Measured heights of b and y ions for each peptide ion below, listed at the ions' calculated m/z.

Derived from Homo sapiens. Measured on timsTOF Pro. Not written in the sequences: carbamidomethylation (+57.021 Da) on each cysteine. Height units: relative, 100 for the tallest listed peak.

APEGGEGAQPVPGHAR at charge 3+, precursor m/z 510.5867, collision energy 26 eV
298.140 = 39.99 b3
355.161 = 67.43 b4
383.215 = 79.25 y3
440.236 = 77.78 y4
537.289 = 100.00 y5
598.247 = 57.03 b7
669.284 = 58.50 b8
733.410 = 42.21 y7
797.342 = 94.09 b9

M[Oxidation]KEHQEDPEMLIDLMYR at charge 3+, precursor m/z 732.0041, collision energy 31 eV
506.214 = 20.95 b8++
570.735 = 100.00 b9++
582.307 = 51.42 y4
636.255 = 59.03 b10++
640.823 = 60.94 y10++
697.334 = 73.34 y5
698.336 = 92.38 y11++
810.418 = 86.67 y6
914.367 = 39.99 b7
1271.503 = 42.85 b10

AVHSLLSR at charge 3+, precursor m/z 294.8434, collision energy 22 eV
262.151 = 100.00 y2
308.172 = 57.71 b3
356.709 = 80.47 y6++
375.235 = 39.84 y3
395.204 = 56.10 b4
575.351 = 69.09 y5

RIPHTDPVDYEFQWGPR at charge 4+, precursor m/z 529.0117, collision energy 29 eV
272.172 = 79.10 y2
329.193 = 100.00 y3
360.693 = 91.80 b6++
504.304 = 50.00 b4
515.273 = 44.78 y4
516.267 = 55.96 b9++
643.331 = 48.51 y5
720.379 = 37.30 b6
790.399 = 41.80 y6